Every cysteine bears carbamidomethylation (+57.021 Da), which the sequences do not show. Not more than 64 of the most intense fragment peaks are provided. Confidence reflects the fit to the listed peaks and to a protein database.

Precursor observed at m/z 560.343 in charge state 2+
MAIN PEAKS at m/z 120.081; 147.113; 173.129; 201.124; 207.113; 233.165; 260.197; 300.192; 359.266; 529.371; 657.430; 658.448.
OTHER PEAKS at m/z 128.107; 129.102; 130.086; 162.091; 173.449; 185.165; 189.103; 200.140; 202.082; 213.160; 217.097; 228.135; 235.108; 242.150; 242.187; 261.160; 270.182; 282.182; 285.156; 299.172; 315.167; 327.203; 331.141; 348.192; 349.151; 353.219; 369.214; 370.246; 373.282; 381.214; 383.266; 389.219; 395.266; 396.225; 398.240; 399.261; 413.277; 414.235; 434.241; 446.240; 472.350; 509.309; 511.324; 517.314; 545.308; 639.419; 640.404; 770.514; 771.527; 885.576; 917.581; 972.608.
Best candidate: FSNLVSIVLK
Assignment confidence: 99%
Calculated monoisotopic mass: 1118.6699 Da
Cleavages seen: 8 of 9
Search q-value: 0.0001
Organism: Fusobacterium nucleatum
Observed mass: 1118.671 Da
Ion assignments:
- 120.081: immonium F
- 129.102: y1-H2O+
- 130.086: y1-NH3+
- 147.113: y1+
- 207.113: a2+
- 217.097: b2-H2O+
- 235.108: b2+
- 242.187: y2-H2O+
- 260.197: y2+
- 282.182: LVS-H2O internal
- 300.192: LVS internal
- 315.167: SNL internal
- 327.203: NLV internal
- 331.141: b3-H2O+
- 349.151: b3+
- 359.266: y3+
- 399.261: VSIV internal
- 413.277: LVSI internal
- 414.235: SNLV internal
- 472.350: y4+
- 658.448: y6+
- 885.576: y8+
- 972.608: y9+
Probable second peptide in the scan: SIFLQGVLLK (2+), giving b2+ 201.124, b3+ 348.192, y3+ 373.282, y5+ 529.371, y6+ 657.430, y7+ 770.514, y8+ 917.581

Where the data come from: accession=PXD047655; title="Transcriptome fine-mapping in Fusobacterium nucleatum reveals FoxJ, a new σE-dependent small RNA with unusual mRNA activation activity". Organism(s): Fusobacterium nucleatum subsp. nucleatum ATCC 23726. Recorded for this sample: strain: ATCC 23726; material: cells; genome: NZ_CP028109.1. Digestion enzyme: trypsin. Measured on Orbitrap Fusion (HCD).